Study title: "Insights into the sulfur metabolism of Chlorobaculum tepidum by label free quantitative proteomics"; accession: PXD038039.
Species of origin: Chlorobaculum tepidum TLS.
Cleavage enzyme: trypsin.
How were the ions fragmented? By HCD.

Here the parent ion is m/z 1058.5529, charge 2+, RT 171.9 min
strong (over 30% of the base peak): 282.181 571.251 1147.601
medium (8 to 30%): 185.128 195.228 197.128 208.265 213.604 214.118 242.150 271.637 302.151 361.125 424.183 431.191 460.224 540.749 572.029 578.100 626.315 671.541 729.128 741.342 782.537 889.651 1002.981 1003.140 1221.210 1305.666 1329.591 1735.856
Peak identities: 1147.60 (y11); 1305.67 (y13); 1735.86 (y17); 185.13 (b2); 282.18 (b3); 302.15 (int PGF); 431.19 (int PGFE)
First choice: ALPVPGFEGTPGATN[+0.9840]AIDFLK (moderate)